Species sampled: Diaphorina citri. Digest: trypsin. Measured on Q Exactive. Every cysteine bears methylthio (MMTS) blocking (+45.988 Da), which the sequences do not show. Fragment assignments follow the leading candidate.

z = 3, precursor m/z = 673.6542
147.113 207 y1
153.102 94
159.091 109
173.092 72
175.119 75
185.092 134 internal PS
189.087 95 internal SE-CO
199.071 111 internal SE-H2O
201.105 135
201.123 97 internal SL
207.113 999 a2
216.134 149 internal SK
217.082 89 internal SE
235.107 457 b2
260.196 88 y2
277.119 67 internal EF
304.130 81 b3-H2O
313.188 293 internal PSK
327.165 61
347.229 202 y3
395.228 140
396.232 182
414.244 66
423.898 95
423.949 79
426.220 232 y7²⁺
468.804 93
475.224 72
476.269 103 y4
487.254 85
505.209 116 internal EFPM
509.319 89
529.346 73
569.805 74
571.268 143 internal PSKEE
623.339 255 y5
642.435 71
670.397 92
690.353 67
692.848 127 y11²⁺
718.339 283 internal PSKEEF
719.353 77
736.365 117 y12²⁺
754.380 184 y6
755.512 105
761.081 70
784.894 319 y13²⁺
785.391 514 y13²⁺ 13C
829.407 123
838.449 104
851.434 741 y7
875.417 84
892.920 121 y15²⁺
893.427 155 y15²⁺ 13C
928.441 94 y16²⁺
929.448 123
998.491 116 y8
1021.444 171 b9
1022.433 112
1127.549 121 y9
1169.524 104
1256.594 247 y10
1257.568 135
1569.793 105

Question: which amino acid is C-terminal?
Lysine, i.e. K.

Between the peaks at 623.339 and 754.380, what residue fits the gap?
The gap comes to 131.041. The residue that fits is methionine (M), residue mass 131.040.

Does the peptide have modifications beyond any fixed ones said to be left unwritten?
The answer is no.

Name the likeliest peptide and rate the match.
1) YASEPSKEEFPMFESLK	confident

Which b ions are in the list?
b2 and b9.

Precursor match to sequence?
Theoretical m/z 673.6520; mass error +3.2 ppm.

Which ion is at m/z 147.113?
The peak at m/z 147.113 is y1: the last residue (K), charge 1+.